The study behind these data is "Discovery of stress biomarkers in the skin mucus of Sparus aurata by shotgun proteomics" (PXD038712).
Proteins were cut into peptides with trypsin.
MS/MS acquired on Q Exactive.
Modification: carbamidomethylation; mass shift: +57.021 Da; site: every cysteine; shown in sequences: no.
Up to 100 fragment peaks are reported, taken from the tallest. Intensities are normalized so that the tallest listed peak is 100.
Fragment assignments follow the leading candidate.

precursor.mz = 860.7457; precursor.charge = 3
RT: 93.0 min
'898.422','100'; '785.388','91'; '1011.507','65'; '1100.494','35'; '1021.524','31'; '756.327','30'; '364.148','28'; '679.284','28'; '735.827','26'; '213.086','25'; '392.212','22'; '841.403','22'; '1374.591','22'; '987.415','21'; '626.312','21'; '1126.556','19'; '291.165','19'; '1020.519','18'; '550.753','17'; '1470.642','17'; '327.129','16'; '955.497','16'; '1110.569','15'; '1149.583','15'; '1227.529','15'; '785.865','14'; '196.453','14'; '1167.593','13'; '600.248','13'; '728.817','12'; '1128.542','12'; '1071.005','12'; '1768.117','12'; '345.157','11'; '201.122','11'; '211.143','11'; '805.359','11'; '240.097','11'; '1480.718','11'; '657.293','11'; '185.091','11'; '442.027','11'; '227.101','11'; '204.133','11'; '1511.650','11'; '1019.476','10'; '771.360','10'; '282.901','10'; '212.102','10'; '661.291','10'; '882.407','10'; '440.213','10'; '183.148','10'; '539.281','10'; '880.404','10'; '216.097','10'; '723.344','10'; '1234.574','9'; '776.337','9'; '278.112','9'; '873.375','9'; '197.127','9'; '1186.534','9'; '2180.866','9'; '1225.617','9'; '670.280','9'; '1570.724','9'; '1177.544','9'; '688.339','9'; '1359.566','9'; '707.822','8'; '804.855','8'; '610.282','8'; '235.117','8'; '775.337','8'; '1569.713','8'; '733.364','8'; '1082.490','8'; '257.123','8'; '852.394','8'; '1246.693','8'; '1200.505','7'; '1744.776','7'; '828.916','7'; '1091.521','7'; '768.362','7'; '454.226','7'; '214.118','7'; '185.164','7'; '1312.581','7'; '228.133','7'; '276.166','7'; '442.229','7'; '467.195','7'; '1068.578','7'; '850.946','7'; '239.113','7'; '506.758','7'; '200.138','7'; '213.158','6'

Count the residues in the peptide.
24 residues long.

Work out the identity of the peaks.
204.133 (y2), 291.165 (y3), 392.212 (y4), 539.281 (y5), 626.312 (y6), 841.403 (y8), 898.422 (y9), 1011.507 (y10), 1110.569 (y11), 1167.593 (y12), 1480.718 (y15), 1071.005 (y20++), 211.143 (b2), 440.213 (b4), 1100.494 (b9), 550.753 (b9++), 1312.581 (b11), 1470.642 (b13), 735.827 (b13++), 1569.713 (b14), 880.404 (y9-H2O), 1149.583 (y12-H2O), 1082.490 (b9-H2O), 183.148 (a2), 327.129 (int. PDN), 661.291 (int. PERYD), 1570.724 (b14 13C)

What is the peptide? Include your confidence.
LPDNPERYDPDTGVLGSQSFTSGK [0.99]

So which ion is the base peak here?
That peak, m/z 898.422, is y9: the last 9 residues (GSQSFTSGK), charge 1+.